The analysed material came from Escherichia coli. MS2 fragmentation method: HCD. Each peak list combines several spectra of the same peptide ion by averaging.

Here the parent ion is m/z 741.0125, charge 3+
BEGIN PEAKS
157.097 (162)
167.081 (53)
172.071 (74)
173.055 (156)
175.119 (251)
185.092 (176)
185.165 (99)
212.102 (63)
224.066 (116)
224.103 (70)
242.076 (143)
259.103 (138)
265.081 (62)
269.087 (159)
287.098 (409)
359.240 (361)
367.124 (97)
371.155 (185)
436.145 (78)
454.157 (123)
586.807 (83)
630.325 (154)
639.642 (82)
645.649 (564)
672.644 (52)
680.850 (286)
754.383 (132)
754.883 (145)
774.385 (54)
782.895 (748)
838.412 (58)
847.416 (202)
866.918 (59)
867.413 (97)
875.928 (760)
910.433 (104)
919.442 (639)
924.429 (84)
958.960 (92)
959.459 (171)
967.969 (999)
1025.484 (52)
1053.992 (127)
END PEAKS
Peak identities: 157.10 is GV internal | 167.08 is PS-H2O internal | 172.07 is b2 | 173.06 is GN(+0.98) internal | 175.12 is y1 | 185.09 is PS internal | 259.10 is a3 | 269.09 is b3-H2O | 287.10 is b3 | 359.24 is y3 | 367.12 is b4-NH3 | 371.16 is PSGE internal | 454.16 is b5-NH3 | 586.81 is y11^2 | 630.33 is y12^2 | 645.65 is y19^3 | 680.85 is y13^2 | 754.38 is y14^2 | 754.88 is y14^2 13C | 774.39 is y15-NH3^2 | 782.90 is y15^2 | 838.41 is y16-H2O^2 | 847.42 is y16^2 | 866.92 is y17-H2O^2 | 867.41 is y17-NH3^2 | 875.93 is y17^2 | 910.43 is y18-H2O^2 | 919.44 is y18^2 | 958.96 is y19-H2O^2 | 959.46 is y19-NH3^2 | 967.97 is y19^2 | 1025.48 is y20^2 | 1053.99 is y21^2
Assignment: NGN(+0.98)PSGEGFTSGVTNNGRDALR
Confidence: 50%
Could also be: N(+0.98)GNPSGEGFTSGVTNNGRDALR [50%]
Source protein: Outer membrane porin C (ompC, P06996)
Protein's organism: Escherichia coli